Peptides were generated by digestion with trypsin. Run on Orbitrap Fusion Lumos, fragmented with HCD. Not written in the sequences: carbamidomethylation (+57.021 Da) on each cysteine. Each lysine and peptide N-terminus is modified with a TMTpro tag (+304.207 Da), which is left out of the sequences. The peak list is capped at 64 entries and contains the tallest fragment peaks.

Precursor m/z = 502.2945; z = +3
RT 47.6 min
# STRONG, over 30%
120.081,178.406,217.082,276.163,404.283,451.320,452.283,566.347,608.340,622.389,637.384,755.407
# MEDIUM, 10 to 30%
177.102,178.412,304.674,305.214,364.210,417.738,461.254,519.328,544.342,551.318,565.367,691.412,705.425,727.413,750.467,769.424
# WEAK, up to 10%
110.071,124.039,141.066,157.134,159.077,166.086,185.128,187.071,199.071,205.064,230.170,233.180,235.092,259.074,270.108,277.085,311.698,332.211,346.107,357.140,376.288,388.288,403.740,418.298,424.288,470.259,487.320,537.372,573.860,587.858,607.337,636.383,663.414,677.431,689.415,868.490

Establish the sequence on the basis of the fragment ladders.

The precursor ion at m/z 502.2945 carries charge 3+, so its neutral mass is 1503.862 Da.

In the y series, reading runs from the C-terminus and begins at water plus a proton (19.018):
y1 451.320: +432.302 = K(+304.21)
y2 566.347: +115.027 = D
y3 637.384: +71.037 = A
y4 750.467: +113.083 = L/I
Remainder from the last y ion to MH+: 754.40 = a gap of unknown composition

b series, read from the N-terminus, starting from a proton (1.007):
b1 404.283: +403.276 = V with the terminal +304.21
b2 551.318: +147.035 = M(+15.99)
b3 608.340: +57.022 = G
b4 755.407: +147.067 = F
b5 868.490: +113.083 = L/I
From the end of the b ladder to the whole peptide (MH+, less water): 618.37 = tentatively K(+304.21) + W, order unknown

The peptide VM(+15.99)GFLADK is the match, with a theoretical mass of 1503.862 Da. Note that the steps do not separate L from I.

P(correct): 99%
Peak annotations: 120.081 immonium F | 157.134 LA-CO internal | 159.077 AD-CO internal | 185.128 LA internal | 187.071 AD internal | 205.064 M(+15.99)G internal | 305.214 whole tag | 376.288 a1 | 404.283 b1 | 451.320 y1 | 487.320 b2-CH4SO | 544.342 b3-CH4SO | 551.318 b2 | 566.347 y2 | 608.340 b3 | 637.384 y3 | 691.412 b4-CH4SO | 727.413 a4 | 750.467 y4 | 755.407 b4 | 868.490 b5